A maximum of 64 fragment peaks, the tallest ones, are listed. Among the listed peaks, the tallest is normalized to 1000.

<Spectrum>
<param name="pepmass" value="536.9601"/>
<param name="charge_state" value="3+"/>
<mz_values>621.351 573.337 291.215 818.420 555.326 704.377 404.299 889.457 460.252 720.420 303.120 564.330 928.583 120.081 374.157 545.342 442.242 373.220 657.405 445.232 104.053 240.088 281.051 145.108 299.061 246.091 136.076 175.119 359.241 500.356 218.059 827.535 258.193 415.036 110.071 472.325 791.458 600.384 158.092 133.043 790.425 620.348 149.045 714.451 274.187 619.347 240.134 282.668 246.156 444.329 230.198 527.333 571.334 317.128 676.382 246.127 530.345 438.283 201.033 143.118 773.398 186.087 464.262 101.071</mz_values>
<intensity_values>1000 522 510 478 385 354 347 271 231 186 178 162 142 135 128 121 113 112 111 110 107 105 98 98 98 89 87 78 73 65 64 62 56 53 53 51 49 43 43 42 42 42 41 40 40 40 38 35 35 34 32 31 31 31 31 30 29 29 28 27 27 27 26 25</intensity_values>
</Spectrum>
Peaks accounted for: y1 +K(+144.10) at 291.215; y2 +L at 404.299; y3 +C(+57.02) at 564.330; y3 2+ at 282.668; y4 +G at 621.351; y5 +V at 720.420; y6 +A at 791.458; b1 +(+144.10)-I at 258.193; b2 +D at 373.220; b3 +S at 460.252; b4 +L at 573.337; b5 +M at 704.377; b6 +N at 818.420; b7 +A at 889.457; y1-NH3 at 274.187; b3-H2O at 442.242; b4-H2O at 555.326; a1 at 230.198; a4 at 545.342; a5 at 676.382; a6 at 790.425; internal NA-CO at 158.092; internal NA at 186.087; internal GC(+57.02) at 218.059; internal MN at 246.091; internal MNA at 317.128; immonium M at 104.053; immonium C(cam) at 133.043; cleaved tag at 145.108
Peptide call: (+144.10)-IDSLMNAVGC(+57.02)LK(+144.10) (99%)
PTMs: an iTRAQ 4-plex tag on the N-terminus, carbamidomethylation on C10 and an iTRAQ 4-plex tag on K12 | Theoretical neutral mass: 1607.8619 Da | Matched intensity: 71% | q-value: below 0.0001 | Precursor neutral mass: 1607.858 Da

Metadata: The sample was prepared from Mus musculus. The sample: material: sperm; itraq mix: Cmtm4 knockout and wild type. The digestion used trypsin. Spectra from Q Exactive.